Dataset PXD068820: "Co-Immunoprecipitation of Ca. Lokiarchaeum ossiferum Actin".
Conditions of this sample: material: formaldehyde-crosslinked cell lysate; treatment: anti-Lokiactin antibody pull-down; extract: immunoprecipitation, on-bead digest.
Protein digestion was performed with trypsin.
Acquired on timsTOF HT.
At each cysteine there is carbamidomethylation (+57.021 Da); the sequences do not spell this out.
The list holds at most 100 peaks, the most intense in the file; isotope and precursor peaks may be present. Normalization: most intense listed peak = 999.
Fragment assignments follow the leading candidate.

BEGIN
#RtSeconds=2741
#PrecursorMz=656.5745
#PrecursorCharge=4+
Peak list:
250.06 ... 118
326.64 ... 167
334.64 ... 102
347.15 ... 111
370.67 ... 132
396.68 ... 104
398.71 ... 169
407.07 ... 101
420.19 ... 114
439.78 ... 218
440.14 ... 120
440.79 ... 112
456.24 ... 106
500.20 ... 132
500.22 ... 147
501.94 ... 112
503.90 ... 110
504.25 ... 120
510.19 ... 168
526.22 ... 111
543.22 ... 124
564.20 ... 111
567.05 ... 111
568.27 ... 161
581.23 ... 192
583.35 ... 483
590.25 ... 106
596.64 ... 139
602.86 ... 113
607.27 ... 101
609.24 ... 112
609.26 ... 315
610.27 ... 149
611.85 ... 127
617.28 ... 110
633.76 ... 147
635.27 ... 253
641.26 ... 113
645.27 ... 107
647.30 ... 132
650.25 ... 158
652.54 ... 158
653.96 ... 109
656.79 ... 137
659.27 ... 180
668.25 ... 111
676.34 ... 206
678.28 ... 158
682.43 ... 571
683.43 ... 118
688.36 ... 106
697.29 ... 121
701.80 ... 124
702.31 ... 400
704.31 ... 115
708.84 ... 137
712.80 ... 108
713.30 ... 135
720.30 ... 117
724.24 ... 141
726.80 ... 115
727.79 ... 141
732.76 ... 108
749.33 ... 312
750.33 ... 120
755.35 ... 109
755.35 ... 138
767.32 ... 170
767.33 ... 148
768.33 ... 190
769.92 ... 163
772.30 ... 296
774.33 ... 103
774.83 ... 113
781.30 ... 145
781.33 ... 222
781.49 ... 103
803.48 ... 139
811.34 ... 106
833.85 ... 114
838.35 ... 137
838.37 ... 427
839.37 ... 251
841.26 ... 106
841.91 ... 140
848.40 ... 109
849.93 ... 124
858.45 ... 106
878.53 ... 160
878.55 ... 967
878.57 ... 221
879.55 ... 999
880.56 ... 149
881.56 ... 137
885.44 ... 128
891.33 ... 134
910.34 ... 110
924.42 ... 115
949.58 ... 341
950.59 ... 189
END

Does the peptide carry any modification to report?
Modifications to report: none.

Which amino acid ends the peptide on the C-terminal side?
Residue: lysine (K).

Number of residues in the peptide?
25 residues in total.

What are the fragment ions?
439.78: y(8)++ | 510.19: b(5) | 543.22: b(11)++ | 583.35: y(5) | 609.26: b(6) | 610.27: b(6) isotope | 611.85: y(11)++ | 635.27: b(13)-H2O++ | 678.28: b(7)-H2O | 682.43: y(6) | 683.43: y(6) isotope | 749.33: b(8)-H2O | 750.33: b(8)-H2O isotope | 767.33: b(8) | 769.92: y(14)++ | 772.30: b(15)-H2O++ | 781.30: b(15)++ | 781.49: y(7) | 838.37: b(9) | 839.37: b(9) isotope | 849.93: y(15)++ | 878.55: y(8) | 879.55: y(8) isotope | 880.56: y(8) 2nd isotope | 881.56: y(8) 3rd isotope | 949.58: y(9)

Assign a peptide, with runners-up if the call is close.
GEHDAVSAASCTTNCLAPVVSVLHK
How sure: secure
Competing matches: none close

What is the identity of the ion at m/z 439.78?
m/z 439.78 represents y(8)++, namely the last 8 residues (PVVSVLHK), charge 2+.

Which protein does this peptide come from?
glyceraldehyde-3-phosphate dehydrogenase (NAD(P)(+)) (phosphorylating) (NEF87_004364, A0ABY6HZS9), residues 144 to 168.

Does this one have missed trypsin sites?
There are none.

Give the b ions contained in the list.
b5, b6, b8, b9, b11 and b15.